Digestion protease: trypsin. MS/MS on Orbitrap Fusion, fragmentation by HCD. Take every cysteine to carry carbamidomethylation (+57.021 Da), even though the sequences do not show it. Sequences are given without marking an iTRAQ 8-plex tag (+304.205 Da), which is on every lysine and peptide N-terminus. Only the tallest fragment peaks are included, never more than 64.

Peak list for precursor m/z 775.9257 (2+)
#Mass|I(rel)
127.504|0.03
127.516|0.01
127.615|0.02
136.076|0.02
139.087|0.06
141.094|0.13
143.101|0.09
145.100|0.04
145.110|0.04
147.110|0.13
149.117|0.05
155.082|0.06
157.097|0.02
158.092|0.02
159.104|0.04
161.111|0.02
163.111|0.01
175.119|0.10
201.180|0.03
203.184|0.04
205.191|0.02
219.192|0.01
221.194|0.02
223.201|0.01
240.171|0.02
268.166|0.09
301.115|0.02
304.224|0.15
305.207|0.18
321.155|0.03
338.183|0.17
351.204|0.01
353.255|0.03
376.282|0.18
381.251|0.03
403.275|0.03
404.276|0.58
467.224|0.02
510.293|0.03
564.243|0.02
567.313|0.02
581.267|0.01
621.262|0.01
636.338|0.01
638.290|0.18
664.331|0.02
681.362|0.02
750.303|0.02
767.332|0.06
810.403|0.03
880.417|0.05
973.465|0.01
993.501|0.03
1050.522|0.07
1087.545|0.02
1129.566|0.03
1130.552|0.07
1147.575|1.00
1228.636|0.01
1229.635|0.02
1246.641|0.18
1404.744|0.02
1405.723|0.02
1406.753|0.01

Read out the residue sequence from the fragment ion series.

The neutral mass is 1549.837 Da for the 2+ precursor at m/z 775.9257.

y ladder, starting at 19.018 for water plus a proton, read from the C-terminus:
y1 175.119: +156.101 = R
y2 338.183: +163.064 = Y
y3 467.224: +129.041 = E
y4 581.267: +114.043 = N
y5 638.290: +57.023 = G
y6 767.332: +129.042 = E
y7 880.417: +113.085 = L/I
y8 993.501: +113.084 = L/I
y9 1050.522: +57.021 = G
y10 1147.575: +97.053 = P
MH+ - last y ion: 403.27 = V with the terminal +304.21

The matched sequence, VPGLIEGNEYR, has a theoretical mass of 1549.841 Da. Telling L from I takes more than these masses.

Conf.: 0.99
Ion assignments: y1 = 175.12; y2 = 338.18; y3 = 467.22; y4 = 581.27; y5 = 638.29; y6 = 767.33; y7 = 880.42; y8 = 993.50; y9 = 1050.52; y10 = 1147.58; y1-17 = 158.09; y2-17 = 321.16; y4-17 = 564.24; y5-17 = 621.26; y6-17 = 750.30; y10-18 = 1129.57; y10-17 = 1130.55; PG internal = 155.08; PGL internal = 268.17; EGN internal = 301.12; PGLI internal = 381.25; PGLIE internal = 510.29; PGLIEG internal = 567.31; imm. Y = 136.08